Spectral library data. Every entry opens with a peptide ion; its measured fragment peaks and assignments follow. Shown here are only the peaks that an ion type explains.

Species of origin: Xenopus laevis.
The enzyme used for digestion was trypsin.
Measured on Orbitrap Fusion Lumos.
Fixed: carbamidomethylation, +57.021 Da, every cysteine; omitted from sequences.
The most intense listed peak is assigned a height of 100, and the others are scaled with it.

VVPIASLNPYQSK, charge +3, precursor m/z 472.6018
-----
101.071 4% [imm Q],
129.102 8% [y1-H2O+],
136.076 4% [imm Y],
147.113 5% [y1+],
171.149 100% [a2+],
183.150 73% [int. PI-CO],
199.145 36% [b2+],
211.145 32% [int. PI],
216.135 3% [y2-H2O+],
228.135 7% [int. LN],
233.130 8% [int. PY-CO],
234.145 13% [y2+],
261.125 6% [int. PY],
282.182 27% [int. PIA],
292.133 4% [int. YQ],
311.665 27% [y5++],
344.191 6% [y3-H2O+],
345.180 14% [y3-NH3+],
362.205 13% [y3+],
369.216 24% [int. PIAS],
389.183 16% [int. PYQ],
476.217 7% [int. PYQS],
482.302 10% [int. PIASL],
525.271 15% [y4+],
549.347 4% [b6-H2O+],
596.348 7% [int. PIASLN],
605.302 4% [y5-NH3+],
609.337 4% [y11++],
622.324 77% [y5+],
736.368 14% [y6+],
936.487 12% [y8+],
1007.521 21% [y9+]
-----
ID confidence: 0.99

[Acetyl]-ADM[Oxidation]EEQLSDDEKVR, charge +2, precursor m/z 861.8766
-----
175.119 26% [y1+],
263.070 39% [int. DM[Oxidation]],
376.119 48% [b3+],
392.112 38% [int. DM[Oxidation]E],
505.163 33% [b4+],
531.323 33% [y4+],
634.210 33% [b5+],
646.350 41% [y5+],
761.380 25% [y6+],
829.882 53% [parent-CH4SO++],
830.384 59% [y7-H2O+],
848.414 100% [y7+],
961.487 66% [y8+],
1089.551 60% [y9+],
1218.593 44% [y10+]
-----
ID confidence: 0.99

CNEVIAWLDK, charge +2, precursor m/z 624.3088
-----
102.054 11% [imm E],
129.102 24% [y1-H2O+],
130.086 15% [y1-NH3+],
133.042 71% [a1+],
147.112 33% [y1+],
159.092 21% [imm W],
244.093 15% [int. NE],
258.054 40% [b2-NH3+],
262.140 54% [y2+],
275.080 59% [b2+],
375.224 49% [y3+],
387.095 38% [b3-NH3+],
404.122 79% [b3+],
475.197 18% [a4+],
503.192 21% [b4+],
561.301 46% [y4+],
632.336 64% [y5+],
745.421 100% [y6+],
844.492 59% [y7+],
973.539 50% [y8+]
-----
ID confidence: 0.99

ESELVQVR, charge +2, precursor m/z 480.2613
-----
102.055 39% [a1+],
175.118 28% [y1+],
189.087 21% [a2+],
199.071 30% [b2-H2O+],
217.082 14% [b2+],
243.133 7% [int. EL],
257.161 5% [y2-NH3+],
274.188 23% [y2+],
328.114 37% [b3-H2O+],
346.123 8% [b3+],
385.220 9% [y3-NH3+],
402.246 90% [y3+],
441.197 17% [b4-H2O+],
484.289 7% [y4-NH3+],
501.315 100% [y4+],
614.400 50% [y5+],
725.430 8% [y6-H2O+],
743.440 29% [y6+],
830.473 6% [y7+]
-----
ID confidence: 0.99

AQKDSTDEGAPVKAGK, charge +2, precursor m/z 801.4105
-----
129.102 100% [y1-H2O+],
147.113 8% [y1+],
183.076 28% [b2-NH3+],
197.128 7% [int. PV],
200.102 57% [b2+],
204.134 29% [y2+],
244.130 7% [int. KD],
275.171 59% [y3+],
325.224 18% [int. PVK],
385.257 6% [y4-H2O+],
396.263 7% [int. APVK],
403.267 33% [y4+],
425.209 7% [b4-H2O+],
443.225 35% [b4+],
530.258 10% [b5+],
599.388 71% [y6+],
637.821 7% [y13++],
691.339 8% [b14-NH3++],
692.855 13% [y14-H2O++],
699.848 7% [b14++],
701.864 76% [y14++],
727.447 25% [y8+],
746.333 14% [b7+],
756.886 8% [y15-H2O++],
757.379 13% [y15-NH3++],
792.405 33% [parent-H2O++],
838.479 6% [y9-H2O+],
856.491 29% [y9+],
971.515 22% [y10+],
1003.430 24% [b10+],
1072.563 20% [y11+],
1159.595 36% [y12+],
1199.555 13% [b12+],
1257.608 8% [y13-NH3+],
1274.624 51% [y13+],
1384.716 7% [y14-H2O+],
1398.675 6% [b14+],
1402.711 18% [y14+]
-----
ID confidence: 0.99